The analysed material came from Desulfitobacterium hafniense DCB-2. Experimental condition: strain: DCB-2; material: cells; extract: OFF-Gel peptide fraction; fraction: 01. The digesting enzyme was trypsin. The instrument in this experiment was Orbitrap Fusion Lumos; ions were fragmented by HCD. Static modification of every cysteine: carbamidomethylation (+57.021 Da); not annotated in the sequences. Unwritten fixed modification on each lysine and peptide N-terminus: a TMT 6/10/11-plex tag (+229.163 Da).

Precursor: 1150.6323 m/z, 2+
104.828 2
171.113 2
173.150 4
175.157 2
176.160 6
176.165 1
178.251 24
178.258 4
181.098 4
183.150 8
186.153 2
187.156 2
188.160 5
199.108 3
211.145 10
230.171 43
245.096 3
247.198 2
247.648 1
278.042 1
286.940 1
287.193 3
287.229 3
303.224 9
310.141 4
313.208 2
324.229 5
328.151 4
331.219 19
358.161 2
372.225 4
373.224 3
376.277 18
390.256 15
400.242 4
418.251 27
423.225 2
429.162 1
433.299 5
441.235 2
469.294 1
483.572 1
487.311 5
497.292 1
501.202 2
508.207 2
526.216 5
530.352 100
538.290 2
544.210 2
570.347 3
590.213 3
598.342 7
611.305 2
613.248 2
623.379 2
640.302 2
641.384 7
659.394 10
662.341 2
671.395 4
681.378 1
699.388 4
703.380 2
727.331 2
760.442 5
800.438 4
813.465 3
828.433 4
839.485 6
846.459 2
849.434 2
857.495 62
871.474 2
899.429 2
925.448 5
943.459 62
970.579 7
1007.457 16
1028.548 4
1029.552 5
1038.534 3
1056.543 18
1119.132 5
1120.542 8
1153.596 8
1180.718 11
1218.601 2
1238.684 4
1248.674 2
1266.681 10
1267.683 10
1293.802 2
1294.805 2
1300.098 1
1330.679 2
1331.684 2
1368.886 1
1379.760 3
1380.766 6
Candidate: TSPM[+15.9949]TEDLPLLPTEPGK (firm, 98%)
Formula: C96[13C]8H172N20[15N]2O33S | Monoisotopic mass: 2299.2387 Da | Explained intensity: 78% | Bonds covered: 12 of 16 | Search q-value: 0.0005 | Protein match: Aspartate--tRNA(Asp/Asn) ligase (aspS, B8FQR6) | Cleavage: one end was not made by the enzyme
Annotation:
376.277  y1
433.299  y2
530.352  y3
659.394  y4
760.442  y5
857.495  y6
970.579  y7
1180.718  y9
1293.802  y10
331.219  b1
418.251  b2
662.341  b4
1007.457  b7
1120.542  b8
1330.679  b10
641.384  y4-18
839.485  y6-18
400.242  b2-18
497.292  b3-18
598.342  b4-64
699.388  b5-64
828.433  b6-64
943.459  b7-64
1056.543  b8-64
1153.596  b9-64
1266.681  b10-64
1379.760  b11-64
303.224  a1
390.256  a2
487.311  a3
171.113  internal-PT-28
181.098  internal-PT-18
183.150  internal-LP-28
199.108  internal-PT
211.145  internal-LP
245.096  internal-PM[+15.9949]
310.141  internal-PTE-18
324.229  internal-LPL
328.151  internal-PTE
358.161  internal-EDL
441.235  internal-LPTE
590.213  internal-PM[+15.9949]TED
230.171  whole tag
1267.683  b10-64 iso1
1294.805  y10 iso1
1331.684  b10 iso1